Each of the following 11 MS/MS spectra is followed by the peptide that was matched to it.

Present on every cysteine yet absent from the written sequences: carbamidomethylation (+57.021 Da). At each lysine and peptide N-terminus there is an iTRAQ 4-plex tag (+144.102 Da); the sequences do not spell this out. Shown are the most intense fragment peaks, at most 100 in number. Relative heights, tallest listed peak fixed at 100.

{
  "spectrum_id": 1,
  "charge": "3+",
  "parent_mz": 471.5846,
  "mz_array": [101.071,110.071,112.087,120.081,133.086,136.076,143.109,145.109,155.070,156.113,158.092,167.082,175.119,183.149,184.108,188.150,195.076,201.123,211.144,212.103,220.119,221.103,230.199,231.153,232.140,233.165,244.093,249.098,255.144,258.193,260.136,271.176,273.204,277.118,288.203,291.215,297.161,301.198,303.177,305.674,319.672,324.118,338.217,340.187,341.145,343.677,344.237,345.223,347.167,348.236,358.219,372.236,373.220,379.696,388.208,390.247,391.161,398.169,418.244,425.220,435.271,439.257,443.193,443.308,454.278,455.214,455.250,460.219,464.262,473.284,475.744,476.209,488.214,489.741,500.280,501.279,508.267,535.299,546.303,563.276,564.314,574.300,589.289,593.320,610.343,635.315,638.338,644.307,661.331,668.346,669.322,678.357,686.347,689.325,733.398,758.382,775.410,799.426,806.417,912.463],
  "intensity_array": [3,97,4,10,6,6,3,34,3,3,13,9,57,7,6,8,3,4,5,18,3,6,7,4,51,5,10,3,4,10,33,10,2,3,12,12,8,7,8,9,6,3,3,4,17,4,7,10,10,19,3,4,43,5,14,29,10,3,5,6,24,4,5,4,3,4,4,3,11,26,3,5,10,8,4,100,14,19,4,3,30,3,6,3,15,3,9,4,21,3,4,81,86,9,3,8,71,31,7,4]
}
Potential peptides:
1) DLQHPNEFIR | near certain, 99%
Modified residues: only the fixed ones; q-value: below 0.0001; Protein match: Coatomer subunit beta (Copb1, Q9JIF7); Neutral mass: 1411.732 Da
Annotation: y1 +R = 175.119 | y2 +I = 288.203 | y3 +F = 435.271 | y4 +E = 564.314 | y5 +N = 678.357 | y6 +P = 775.410 | y6^2 = 388.208 | y7 +H = 912.463 | b1 +D = 260.136 | b2 +L = 373.220 | b3 +Q = 501.279 | b4 +H = 638.338 | b4^2 = 319.672 | b6^2 +PN = 425.220 | b7^2 +E = 489.741 | b8^2 +F = 563.276 | y1-NH3 = 158.092 | y2-NH3 = 271.176 | y3-NH3 = 418.244 | y4-H2O = 546.303 | y5-NH3 = 661.331 | y6-NH3 = 758.382 | y6-NH3^2 = 379.696 | a1 = 232.140 | a2 = 345.223 | a3 = 473.284 | a4 = 610.343 | internal PN-CO = 184.108 | internal PN = 212.103 | internal NE = 244.093 | internal EF = 277.118 | internal PNE = 341.145 | internal NEF = 391.161 | internal PNEF = 488.214 | imm Q = 101.071 | imm H = 110.071 | imm R-NH3 = 112.087 | imm F = 120.081 | whole tag = 145.109

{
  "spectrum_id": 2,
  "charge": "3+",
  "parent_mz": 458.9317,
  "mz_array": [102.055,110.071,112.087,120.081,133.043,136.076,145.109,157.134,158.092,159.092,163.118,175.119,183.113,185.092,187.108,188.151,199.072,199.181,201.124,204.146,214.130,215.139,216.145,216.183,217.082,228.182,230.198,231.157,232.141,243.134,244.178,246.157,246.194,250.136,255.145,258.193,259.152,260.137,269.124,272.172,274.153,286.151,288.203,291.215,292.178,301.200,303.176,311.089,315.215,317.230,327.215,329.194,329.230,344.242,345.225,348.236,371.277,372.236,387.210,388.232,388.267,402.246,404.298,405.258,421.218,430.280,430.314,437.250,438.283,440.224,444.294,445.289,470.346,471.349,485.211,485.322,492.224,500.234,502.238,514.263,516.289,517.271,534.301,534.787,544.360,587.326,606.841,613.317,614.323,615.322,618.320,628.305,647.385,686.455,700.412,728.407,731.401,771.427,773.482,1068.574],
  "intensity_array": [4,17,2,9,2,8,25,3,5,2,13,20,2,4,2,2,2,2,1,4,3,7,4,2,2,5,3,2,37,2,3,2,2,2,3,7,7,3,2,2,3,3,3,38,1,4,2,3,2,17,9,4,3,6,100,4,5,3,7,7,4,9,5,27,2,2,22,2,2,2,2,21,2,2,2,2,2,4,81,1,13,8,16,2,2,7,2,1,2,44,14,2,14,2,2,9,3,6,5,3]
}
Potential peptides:
1) NQDLILENK | near certain, 99%
Modified residues: only the fixed ones; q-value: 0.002; Protein match: Transport and Golgi organization protein 1 homolog (Mia3, Q8BI84); Neutral mass: 1373.773 Da
Annotation: y1 +K = 291.215 | y2 +N = 405.258 | y3 +E = 534.301 | y4 +L = 647.385 | b1 +N = 259.152 | b2 +Q = 387.210 | b3 +D = 502.238 | b4 +L = 615.322 | b5 +I = 728.407 | y2-NH3 = 388.232 | y3-H2O = 516.289 | y3-NH3 = 517.271 | b3-NH3 = 485.211 | a1 = 231.157 | a4 = 587.326 | a5 = 700.412 | imm E = 102.055 | whole tag = 145.109

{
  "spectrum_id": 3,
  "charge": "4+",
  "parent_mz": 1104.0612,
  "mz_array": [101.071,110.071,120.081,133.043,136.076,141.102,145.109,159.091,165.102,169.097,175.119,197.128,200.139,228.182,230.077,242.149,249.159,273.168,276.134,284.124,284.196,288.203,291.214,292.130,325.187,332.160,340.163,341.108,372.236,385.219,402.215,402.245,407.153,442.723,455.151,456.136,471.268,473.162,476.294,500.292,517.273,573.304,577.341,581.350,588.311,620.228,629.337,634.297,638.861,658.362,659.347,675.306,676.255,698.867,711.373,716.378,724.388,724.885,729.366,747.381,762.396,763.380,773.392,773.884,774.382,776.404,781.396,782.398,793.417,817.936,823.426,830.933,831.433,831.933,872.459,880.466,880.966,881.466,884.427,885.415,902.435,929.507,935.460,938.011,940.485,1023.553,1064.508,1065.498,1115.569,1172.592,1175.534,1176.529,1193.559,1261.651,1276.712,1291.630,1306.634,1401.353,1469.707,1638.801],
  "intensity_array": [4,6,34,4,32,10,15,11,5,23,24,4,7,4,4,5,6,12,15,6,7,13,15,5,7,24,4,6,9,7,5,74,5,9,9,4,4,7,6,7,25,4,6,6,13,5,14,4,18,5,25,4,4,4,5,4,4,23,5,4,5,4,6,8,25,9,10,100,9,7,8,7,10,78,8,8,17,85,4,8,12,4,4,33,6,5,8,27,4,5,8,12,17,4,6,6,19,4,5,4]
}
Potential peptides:
1) QVQEFLKDGDDVVIIGLFQGDGDPAYLQYQDAANNLR | near certain, 99%
Modified residues: only the fixed ones; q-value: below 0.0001; Protein match: Protein disulfide-isomerase A4 (Pdia4, P08003); Neutral mass: 4412.216 Da
Annotation: y1 +R = 175.119 | y2 +L = 288.203 | y3 +N = 402.245 | y6 +AAN = 658.362 | y7 +D = 773.392 | y9 +YQ = 1064.508 | b1 +Q = 273.168 | b2 +V = 372.236 | b3 +Q = 500.292 | b4 +E = 629.337 | b5 +F = 776.404 | b7^2 +LK = 581.350 | b8 +D = 1276.712 | b8^2 = 638.861 | b10^2 +GD = 724.885 | b11^2 +D = 782.398 | b12^2 +V = 831.933 | b13^2 +V = 881.466 | b14^2 +I = 938.011 | y3-NH3 = 385.219 | y8-NH3 = 884.427 | y10-NH3 = 1175.534 | b6-NH3 = 872.459 | b10-NH3^2 = 716.378 | b11-NH3^2 = 773.884 | b12-NH3^2 = 823.426 | internal PA-CO = 141.102 | internal PA = 169.097 | internal GDG = 230.077 | internal LQ = 242.149 | internal FQ = 276.134 | internal DPA = 284.124 | internal IIG = 284.196 | internal QY = 292.130 | internal PAY = 332.160 | internal YQD = 407.153 | internal PAYLQ = 573.304 | imm Q = 101.071 | imm F = 120.081 | imm Y = 136.076 | whole tag = 145.109

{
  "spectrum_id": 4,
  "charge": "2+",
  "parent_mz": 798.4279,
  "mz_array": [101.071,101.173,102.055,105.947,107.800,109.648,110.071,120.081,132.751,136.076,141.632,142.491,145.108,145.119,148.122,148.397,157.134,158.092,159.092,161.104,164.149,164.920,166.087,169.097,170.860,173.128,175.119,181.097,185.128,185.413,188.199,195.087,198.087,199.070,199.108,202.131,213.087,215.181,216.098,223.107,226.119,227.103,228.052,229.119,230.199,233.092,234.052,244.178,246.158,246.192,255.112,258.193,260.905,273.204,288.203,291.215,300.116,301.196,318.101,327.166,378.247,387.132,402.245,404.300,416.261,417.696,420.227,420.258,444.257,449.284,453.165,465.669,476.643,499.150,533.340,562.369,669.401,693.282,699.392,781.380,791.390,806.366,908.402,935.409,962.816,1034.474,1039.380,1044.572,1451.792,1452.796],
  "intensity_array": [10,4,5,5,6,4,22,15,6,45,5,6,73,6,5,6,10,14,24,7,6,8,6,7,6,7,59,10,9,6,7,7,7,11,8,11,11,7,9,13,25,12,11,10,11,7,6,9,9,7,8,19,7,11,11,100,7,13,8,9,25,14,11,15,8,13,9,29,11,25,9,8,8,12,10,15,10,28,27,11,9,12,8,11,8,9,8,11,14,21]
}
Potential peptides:
1) ICCDLEVLASK | very likely, 90%
Modified residues: only the fixed ones; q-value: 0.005; Protein match: Propionyl-CoA carboxylase beta chain, mitochondrial (Pccb, Q99MN9); Neutral mass: 1594.841 Da
Annotation: y1 +K = 291.215 | y2 +S = 378.247 | y3 +A = 449.284 | y4 +L = 562.369 | b1 +I = 258.193 | b4 +CCD = 693.282 | b5 +L = 806.366 | b6 +E = 935.409 | b7 +V = 1034.474 | y1-H2O = 273.204 | a1 = 230.199 | imm E = 102.055 | whole tag = 145.108

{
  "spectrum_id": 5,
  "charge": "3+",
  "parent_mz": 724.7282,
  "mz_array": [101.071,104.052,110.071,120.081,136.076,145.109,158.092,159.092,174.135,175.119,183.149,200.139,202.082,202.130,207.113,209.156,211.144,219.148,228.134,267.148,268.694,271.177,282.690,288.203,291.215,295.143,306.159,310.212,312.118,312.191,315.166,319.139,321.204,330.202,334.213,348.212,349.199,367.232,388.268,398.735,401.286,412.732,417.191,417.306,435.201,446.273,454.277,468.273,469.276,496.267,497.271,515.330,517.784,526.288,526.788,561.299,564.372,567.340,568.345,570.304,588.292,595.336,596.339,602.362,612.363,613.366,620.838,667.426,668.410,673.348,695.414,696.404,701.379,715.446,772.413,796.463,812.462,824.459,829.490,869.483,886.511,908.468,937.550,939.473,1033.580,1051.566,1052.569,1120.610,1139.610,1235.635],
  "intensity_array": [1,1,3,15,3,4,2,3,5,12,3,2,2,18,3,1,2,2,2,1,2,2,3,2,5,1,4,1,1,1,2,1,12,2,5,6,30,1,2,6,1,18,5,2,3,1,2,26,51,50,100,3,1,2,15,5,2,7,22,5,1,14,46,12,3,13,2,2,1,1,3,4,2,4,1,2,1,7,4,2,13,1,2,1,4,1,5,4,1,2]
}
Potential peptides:
1) KFMELDSFGNISNILR | near certain, 99%
Modified residues: only the fixed ones; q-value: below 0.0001; Protein match: EF-hand domain-containing family member C2 (Efhc2, Q9D485); Neutral mass: 2171.163 Da
Annotation: y1 +R = 175.119 | y2 +L = 288.203 | y3 +I = 401.286 | y4 +N = 515.330 | y5 +S = 602.362 | y6 +I = 715.446 | y7 +N = 829.490 | y8 +G = 886.511 | y9 +F = 1033.580 | y10 +S = 1120.610 | y11 +D = 1235.635 | b1 +K = 417.306 | b1^2 = 209.156 | b2 +F = 564.372 | b2^2 = 282.690 | b3 +M = 695.414 | b3^2 = 348.212 | b4 +E = 824.459 | b4^2 = 412.732 | b5 +L = 937.550 | b5^2 = 469.276 | b6 +D = 1052.569 | b6^2 = 526.788 | b7 +S = 1139.610 | b7^2 = 570.304 | y1-NH3 = 158.092 | y2-NH3 = 271.177 | y7-NH3 = 812.462 | y8-NH3 = 869.483 | b6-H2O^2 = 517.784 | b7-H2O^2 = 561.299 | a3 = 667.426 | a4 = 796.463 | internal NIS = 315.166 | internal FGN = 319.139 | imm M = 104.052 | imm F = 120.081 | whole tag = 145.109

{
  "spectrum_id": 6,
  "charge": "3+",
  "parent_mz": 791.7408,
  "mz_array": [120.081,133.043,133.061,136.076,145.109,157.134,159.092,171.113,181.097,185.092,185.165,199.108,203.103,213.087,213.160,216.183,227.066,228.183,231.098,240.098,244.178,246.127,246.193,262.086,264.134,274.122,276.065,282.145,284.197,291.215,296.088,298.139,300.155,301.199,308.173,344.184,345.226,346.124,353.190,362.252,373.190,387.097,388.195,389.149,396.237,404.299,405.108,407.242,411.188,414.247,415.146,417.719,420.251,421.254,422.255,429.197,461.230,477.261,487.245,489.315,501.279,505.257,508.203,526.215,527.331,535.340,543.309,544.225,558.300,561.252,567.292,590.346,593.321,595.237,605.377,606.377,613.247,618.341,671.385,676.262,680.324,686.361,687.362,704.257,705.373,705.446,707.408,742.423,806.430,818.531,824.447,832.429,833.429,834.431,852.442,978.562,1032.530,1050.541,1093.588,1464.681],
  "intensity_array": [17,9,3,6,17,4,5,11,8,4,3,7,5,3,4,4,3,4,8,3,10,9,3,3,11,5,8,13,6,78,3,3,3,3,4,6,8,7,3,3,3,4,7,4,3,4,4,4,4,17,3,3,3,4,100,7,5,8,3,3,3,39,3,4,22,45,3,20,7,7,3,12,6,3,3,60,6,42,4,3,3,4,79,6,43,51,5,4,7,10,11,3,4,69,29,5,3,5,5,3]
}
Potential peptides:
1) VTCISFPTTEDCIVAIMK | near certain, 99%
Modified residues: only the fixed ones; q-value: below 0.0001; Protein match: Lactotransferrin (Ltf, P08071); Neutral mass: 2372.201 Da
Annotation: y1 +K = 291.215 | y2 +M = 422.255 | y3 +I = 535.340 | y4 +A = 606.377 | y5 +V = 705.446 | y6 +I = 818.531 | y7 +C = 978.562 | y8 +D = 1093.588 | b1 +V = 244.178 | b2 +T = 345.226 | b3 +C = 505.257 | b4 +I = 618.341 | b5 +S = 705.373 | b6 +F = 852.442 | b8 +PT = 1050.541 | b3-H2O = 487.245 | b5-H2O = 687.362 | b6-H2O = 834.431 | b8-H2O = 1032.530 | a1 = 216.183 | a3 = 477.261 | a4 = 590.346 | a6 = 824.447 | internal VA = 171.113 | internal PT-H2O = 181.097 | internal TT-H2O = 185.092 | internal IV-CO = 185.165 | internal PT = 199.108 | internal TT = 203.103 | internal TE-H2O = 213.087 | internal IV = 213.160 | internal TE = 231.098 | internal CI-CO = 246.127 | internal TC = 262.086 | internal CI = 274.122 | internal DC = 276.065 | internal PTT-H2O = 282.145 | internal IVA = 284.197 | internal PTT = 300.155 | internal TED = 346.124 | internal CIV = 373.190 | internal EDC-H2O = 387.097 | internal DCI = 389.149 | internal EDC = 405.108 | internal PTTE = 429.197 | internal PTTED = 544.225 | internal PTTEDC = 704.257 | imm F = 120.081 | imm C(cam) = 133.043 | whole tag = 145.109

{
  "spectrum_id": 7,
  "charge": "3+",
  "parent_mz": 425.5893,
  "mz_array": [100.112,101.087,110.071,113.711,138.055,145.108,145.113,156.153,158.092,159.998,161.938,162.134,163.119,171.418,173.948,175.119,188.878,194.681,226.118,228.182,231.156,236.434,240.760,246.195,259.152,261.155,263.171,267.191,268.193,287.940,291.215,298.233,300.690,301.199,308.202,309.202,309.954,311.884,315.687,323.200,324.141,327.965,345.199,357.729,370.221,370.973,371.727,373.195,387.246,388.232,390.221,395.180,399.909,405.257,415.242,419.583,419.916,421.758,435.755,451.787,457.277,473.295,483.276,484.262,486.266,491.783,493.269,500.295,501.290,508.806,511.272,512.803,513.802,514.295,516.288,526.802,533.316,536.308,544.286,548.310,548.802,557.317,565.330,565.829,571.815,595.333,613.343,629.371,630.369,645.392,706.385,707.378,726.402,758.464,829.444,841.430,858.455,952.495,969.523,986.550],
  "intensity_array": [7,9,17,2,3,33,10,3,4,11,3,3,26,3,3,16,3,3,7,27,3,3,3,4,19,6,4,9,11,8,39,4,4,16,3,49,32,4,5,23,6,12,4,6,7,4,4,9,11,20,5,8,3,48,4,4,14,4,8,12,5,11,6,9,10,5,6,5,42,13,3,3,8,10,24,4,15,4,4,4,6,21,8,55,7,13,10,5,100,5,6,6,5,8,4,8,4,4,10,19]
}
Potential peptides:
1) NNKPQNK | near certain, 99%
Modified residues: only the fixed ones; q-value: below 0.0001; Protein match: Disintegrin and metalloproteinase domain-containing protein 7 (Adam7, O35227); Neutral mass: 1273.746 Da
Annotation: y1 +K = 291.215 | y2 +N = 405.257 | y3 +Q = 533.316 | y4 +P = 630.369 | y4^2 = 315.687 | y5^2 +K = 451.787 | y6^2 +N = 508.806 | b1 +N = 259.152 | b2 +N = 373.195 | b3 +K = 645.392 | b3^2 = 323.200 | b4^2 +P = 371.727 | b5^2 +Q = 435.755 | y2-H2O = 387.246 | y2-NH3 = 388.232 | y3-NH3 = 516.288 | y4-NH3 = 613.343 | y6-NH3^2 = 500.295 | b6-NH3^2 = 484.262 | a1 = 231.156 | a2 = 345.199 | precursor-H2O^3 = 419.583 | precursor-NH3^3 = 419.916 | whole tag = 145.108

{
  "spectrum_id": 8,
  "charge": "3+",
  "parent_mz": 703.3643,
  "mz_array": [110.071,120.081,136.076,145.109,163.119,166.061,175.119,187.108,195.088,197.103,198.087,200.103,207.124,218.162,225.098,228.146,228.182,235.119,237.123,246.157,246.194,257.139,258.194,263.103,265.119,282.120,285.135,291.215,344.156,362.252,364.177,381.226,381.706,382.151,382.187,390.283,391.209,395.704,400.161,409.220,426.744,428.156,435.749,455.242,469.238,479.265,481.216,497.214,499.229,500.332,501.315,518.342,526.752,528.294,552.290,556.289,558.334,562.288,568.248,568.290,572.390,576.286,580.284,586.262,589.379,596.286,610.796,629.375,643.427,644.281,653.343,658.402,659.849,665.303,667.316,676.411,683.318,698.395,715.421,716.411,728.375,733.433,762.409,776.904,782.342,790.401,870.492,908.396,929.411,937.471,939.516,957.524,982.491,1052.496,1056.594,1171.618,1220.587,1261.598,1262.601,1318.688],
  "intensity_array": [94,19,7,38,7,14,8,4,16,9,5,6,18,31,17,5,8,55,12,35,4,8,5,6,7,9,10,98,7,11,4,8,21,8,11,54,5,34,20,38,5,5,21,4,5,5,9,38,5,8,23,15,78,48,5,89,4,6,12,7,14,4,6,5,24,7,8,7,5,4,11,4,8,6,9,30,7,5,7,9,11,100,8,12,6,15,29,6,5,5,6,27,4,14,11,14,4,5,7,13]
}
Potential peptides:
1) TYFPHFDVSHGSAQVK | near certain, 99%
Modified residues: only the fixed ones; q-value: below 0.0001; Neutral mass: 2107.071 Da
Annotation: y1 +K = 291.215 | y2 +V = 390.283 | y3 +Q = 518.342 | y4 +A = 589.379 | y5 +S = 676.411 | y6 +G = 733.433 | y7 +H = 870.492 | y7^2 = 435.749 | y8 +S = 957.524 | y8^2 = 479.265 | y9 +V = 1056.594 | y10 +D = 1171.618 | y11 +F = 1318.688 | y11^2 = 659.849 | y12^2 +H = 728.375 | y13^2 +P = 776.904 | b1 +T = 246.157 | b2 +Y = 409.220 | b3 +F = 556.289 | b4 +P = 653.343 | b5 +H = 790.401 | b5^2 = 395.704 | b6 +F = 937.471 | b6^2 = 469.238 | b7 +D = 1052.496 | b7^2 = 526.752 | b8^2 +V = 576.286 | y3-H2O = 500.332 | y3-NH3 = 501.315 | y5-H2O = 658.402 | y6-H2O = 715.421 | y6-NH3 = 716.411 | y7-H2O^2 = 426.744 | y8-H2O = 939.516 | b2-H2O = 391.209 | b9-H2O = 1220.587 | b9-H2O^2 = 610.796 | a1 = 218.162 | a2 = 381.226 | a3 = 528.294 | a5 = 762.409 | internal VS = 187.108 | internal HG = 195.088 | internal SH-CO = 197.103 | internal AQ = 200.103 | internal PH-CO = 207.124 | internal SH = 225.098 | internal PH = 235.119 | internal HF-CO = 257.139 | internal FD = 263.103 | internal SHG = 282.120 | internal HF = 285.135 | internal GSAQ = 344.156 | internal FPH = 382.187 | internal HFD = 400.161 | internal PHFD = 497.214 | internal HFDV = 499.229 | internal PHFDV = 596.286 | internal PHFDVS = 683.318 | imm H = 110.071 | imm F = 120.081 | imm Y = 136.076 | whole tag = 145.109

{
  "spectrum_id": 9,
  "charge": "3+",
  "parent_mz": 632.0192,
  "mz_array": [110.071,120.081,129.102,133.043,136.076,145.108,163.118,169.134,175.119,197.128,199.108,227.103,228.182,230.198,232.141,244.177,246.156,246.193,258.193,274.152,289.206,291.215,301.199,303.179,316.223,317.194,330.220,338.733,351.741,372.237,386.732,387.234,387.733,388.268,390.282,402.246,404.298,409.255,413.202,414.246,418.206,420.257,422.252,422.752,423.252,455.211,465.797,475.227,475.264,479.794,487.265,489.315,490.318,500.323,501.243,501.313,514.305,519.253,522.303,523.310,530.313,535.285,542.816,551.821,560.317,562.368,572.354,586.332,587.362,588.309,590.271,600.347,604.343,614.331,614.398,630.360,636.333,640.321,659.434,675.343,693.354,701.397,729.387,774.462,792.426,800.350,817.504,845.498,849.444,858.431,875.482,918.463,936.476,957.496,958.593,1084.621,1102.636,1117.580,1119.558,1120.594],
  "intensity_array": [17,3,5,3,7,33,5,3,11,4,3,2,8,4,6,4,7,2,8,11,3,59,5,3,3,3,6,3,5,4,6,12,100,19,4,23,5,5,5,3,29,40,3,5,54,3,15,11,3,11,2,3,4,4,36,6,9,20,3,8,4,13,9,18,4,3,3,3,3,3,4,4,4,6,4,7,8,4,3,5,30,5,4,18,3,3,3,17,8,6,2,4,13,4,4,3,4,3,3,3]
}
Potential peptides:
1) EIKDAISGVGTDEK | near certain, 99%
Modified residues: only the fixed ones; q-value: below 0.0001; Neutral mass: 1893.036 Da
Annotation: y1 +K = 291.215 | y2 +E = 420.257 | y3 +D = 535.285 | y4 +T = 636.333 | y5 +G = 693.354 | y6 +V = 792.426 | y7 +G = 849.444 | y8 +S = 936.476 | y10 +AI = 1120.594 | b1 +E = 274.152 | b2 +I = 387.234 | b3 +K = 659.434 | b3^2 = 330.220 | b4 +D = 774.462 | b4^2 = 387.733 | b5 +A = 845.498 | b5^2 = 423.252 | b6^2 +I = 479.794 | b7^2 +S = 523.310 | b8 +G = 1102.636 | b8^2 = 551.821 | y2-H2O = 402.246 | y5-H2O = 675.343 | y8-H2O = 918.463 | b5-H2O^2 = 414.246 | b7-H2O^2 = 514.305 | b8-H2O = 1084.621 | b8-H2O^2 = 542.816 | b12-NH3^2 = 729.387 | a1 = 246.156 | a5 = 817.504 | internal IKD = 501.313 | internal IKDA = 572.354 | whole tag = 145.108

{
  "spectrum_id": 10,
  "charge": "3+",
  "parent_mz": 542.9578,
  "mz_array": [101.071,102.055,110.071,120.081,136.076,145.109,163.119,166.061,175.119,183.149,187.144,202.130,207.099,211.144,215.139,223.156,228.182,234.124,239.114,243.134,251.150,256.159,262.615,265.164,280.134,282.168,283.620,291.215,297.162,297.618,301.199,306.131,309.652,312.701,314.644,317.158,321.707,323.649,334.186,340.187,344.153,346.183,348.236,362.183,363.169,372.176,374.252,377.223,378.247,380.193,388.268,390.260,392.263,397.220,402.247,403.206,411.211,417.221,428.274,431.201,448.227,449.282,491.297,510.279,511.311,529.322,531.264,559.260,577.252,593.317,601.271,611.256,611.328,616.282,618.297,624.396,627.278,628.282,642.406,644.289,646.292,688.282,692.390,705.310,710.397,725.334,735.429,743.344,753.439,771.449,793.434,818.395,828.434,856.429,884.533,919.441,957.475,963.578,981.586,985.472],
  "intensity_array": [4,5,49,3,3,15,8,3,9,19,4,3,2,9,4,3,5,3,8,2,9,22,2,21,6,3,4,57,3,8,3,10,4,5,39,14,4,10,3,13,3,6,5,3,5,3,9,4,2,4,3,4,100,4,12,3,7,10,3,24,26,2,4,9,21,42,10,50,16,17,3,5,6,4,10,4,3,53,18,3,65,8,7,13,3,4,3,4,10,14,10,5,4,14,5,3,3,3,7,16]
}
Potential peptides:
1) GDNQSPIELHTK | near certain, 99%
Modified residues: only the fixed ones; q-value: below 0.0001; Protein match: Carbonic anhydrase 3 (Ca3, P16015); Neutral mass: 1625.852 Da
Annotation: y1 +K = 291.215 | y2 +T = 392.263 | y3 +H = 529.322 | y3^2 = 265.164 | y4 +L = 642.406 | y4^2 = 321.707 | y5 +E = 771.449 | y6 +I = 884.533 | y7 +P = 981.586 | y7^2 = 491.297 | b1 +G = 202.130 | b2 +D = 317.158 | b3 +N = 431.201 | b4 +Q = 559.260 | b5 +S = 646.292 | b6 +P = 743.344 | b7 +I = 856.429 | b8 +E = 985.472 | y2-H2O = 374.252 | y3-H2O = 511.311 | y3-H2O^2 = 256.159 | y4-H2O = 624.396 | y4-H2O^2 = 312.701 | y5-H2O = 753.439 | y5-H2O^2 = 377.223 | y7-H2O = 963.578 | b5-H2O = 628.282 | b6-H2O = 725.334 | a3 = 403.206 | a4 = 531.264 | a5 = 618.297 | a7 = 828.434 | a8 = 957.475 | internal PI-CO = 183.149 | internal PI = 211.144 | internal IE-CO = 215.139 | internal LH-CO = 223.156 | internal HT = 239.114 | internal IE = 243.134 | internal LH = 251.150 | internal PIE = 340.187 | internal ELH-H2O = 362.183 | internal ELH = 380.193 | imm Q = 101.071 | imm E = 102.055 | imm H = 110.071 | whole tag = 145.109

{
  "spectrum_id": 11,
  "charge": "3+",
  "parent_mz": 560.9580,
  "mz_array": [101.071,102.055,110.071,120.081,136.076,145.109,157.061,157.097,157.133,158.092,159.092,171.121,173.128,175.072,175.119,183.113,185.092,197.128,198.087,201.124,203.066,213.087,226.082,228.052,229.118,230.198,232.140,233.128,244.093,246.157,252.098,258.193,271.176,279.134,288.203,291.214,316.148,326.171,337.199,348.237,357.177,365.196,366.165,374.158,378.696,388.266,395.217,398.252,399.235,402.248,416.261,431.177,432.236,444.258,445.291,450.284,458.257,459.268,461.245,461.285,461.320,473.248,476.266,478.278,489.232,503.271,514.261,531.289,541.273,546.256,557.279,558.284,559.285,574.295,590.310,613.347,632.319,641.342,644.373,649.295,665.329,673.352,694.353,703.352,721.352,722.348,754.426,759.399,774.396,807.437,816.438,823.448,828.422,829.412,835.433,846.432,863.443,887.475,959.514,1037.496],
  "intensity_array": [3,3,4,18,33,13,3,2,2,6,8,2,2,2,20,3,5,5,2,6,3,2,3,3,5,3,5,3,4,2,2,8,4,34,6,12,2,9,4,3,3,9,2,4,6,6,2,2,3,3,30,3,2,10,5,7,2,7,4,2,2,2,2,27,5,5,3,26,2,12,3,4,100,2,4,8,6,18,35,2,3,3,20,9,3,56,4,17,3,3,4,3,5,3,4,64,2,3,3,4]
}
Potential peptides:
1) IGEDYISDLDQLR | near certain, 99%
Modified residues: only the fixed ones; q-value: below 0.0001; Protein match: Glycogen phosphorylase, muscle form (Pygm, Q9WUB3); Neutral mass: 1679.852 Da
Annotation: y1 +R = 175.119 | y2 +L = 288.203 | y3 +Q = 416.261 | y4 +D = 531.289 | y5 +L = 644.373 | y6 +D = 759.399 | y7 +S = 846.432 | y8 +I = 959.514 | b1 +I = 258.193 | b3 +GE = 444.258 | b4 +D = 559.285 | b5 +Y = 722.348 | b6 +I = 835.433 | b8 +SD = 1037.496 | y1-NH3 = 158.092 | y2-NH3 = 271.176 | y3-H2O = 398.252 | y3-NH3 = 399.235 | y4-NH3 = 514.261 | y7-H2O = 828.422 | y7-NH3 = 829.412 | b4-H2O = 541.273 | a1 = 230.198 | a5 = 694.353 | a6 = 807.437 | internal IS-CO = 173.128 | internal SD-CO = 175.072 | internal IS-H2O = 183.113 | internal IS = 201.124 | internal SD = 203.066 | internal DL = 229.118 | internal DQ = 244.093 | internal ISD = 316.148 | internal LDQ = 357.177 | internal SDLD = 431.177 | imm Q = 101.071 | imm E = 102.055 | imm Y = 136.076 | whole tag = 145.109

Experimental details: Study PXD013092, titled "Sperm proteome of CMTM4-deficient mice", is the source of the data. Sample organism: Mus musculus. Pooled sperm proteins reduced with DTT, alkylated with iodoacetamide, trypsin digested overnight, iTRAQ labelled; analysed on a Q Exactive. Sample conditions: material: sperm; itraq mix: Cmtm4 knockout and wild type. Enzyme: trypsin. Mass spectrometer used: Q Exactive.